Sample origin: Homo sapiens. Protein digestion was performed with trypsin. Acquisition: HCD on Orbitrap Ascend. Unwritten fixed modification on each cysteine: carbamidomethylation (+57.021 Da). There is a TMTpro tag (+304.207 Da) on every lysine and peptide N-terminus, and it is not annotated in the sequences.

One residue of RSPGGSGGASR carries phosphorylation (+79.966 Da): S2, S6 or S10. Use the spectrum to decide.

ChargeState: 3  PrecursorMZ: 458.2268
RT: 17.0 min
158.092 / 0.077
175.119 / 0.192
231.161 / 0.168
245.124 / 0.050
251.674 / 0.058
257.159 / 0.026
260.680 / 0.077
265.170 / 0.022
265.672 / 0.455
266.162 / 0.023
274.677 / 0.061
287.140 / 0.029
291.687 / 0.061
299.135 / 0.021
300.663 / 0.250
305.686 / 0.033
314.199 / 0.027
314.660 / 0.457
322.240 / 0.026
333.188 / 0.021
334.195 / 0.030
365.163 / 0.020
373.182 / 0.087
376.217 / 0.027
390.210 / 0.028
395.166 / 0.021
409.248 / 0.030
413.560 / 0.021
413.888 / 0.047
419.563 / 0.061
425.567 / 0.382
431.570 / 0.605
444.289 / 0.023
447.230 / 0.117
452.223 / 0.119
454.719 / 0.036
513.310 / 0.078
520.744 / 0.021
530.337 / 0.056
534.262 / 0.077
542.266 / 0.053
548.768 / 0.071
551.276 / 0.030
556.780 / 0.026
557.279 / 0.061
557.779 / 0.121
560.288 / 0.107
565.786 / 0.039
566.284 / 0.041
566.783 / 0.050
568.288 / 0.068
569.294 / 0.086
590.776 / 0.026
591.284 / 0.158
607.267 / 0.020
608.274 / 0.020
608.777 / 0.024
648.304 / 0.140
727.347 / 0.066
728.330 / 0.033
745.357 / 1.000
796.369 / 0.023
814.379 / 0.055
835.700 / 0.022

Compatible with b2++ at 314.660, y7 at 591.284 and y9 at 745.357: S2. Not compatible: S6. The ion evidence from b2++ at 314.660, y7 at 591.284 and y9 at 745.357 matches a modified S2 and not a modification on S10. Assigned site S2: RS[Phospho]PGGSGGASR.

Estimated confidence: confident
Fragment annotation:
- 158.092: y1-NH3
- 175.119: y1
- 231.161: b1++
- 245.124: y2-NH3
- 265.672: b2-H3PO4++
- 287.140: y7-H2O++
- 299.135: int PGGS
- 314.199: b3-H3PO4++
- 314.660: b2++
- 333.188: y3
- 373.182: y9++
- 390.210: y4
- 425.567: parent-H3PO4+++
- 447.230: y5
- 452.223: parent-H2O+++
- 454.719: b6-H2O++
- 520.744: b8++
- 530.337: b2-H3PO4
- 534.262: y6
- 590.776: b10-H2O++
- 591.284: y7
- 648.304: y8
- 727.347: y9-H2O
- 728.330: y9-NH3
- 745.357: y9
- 814.379: y10-H3PO4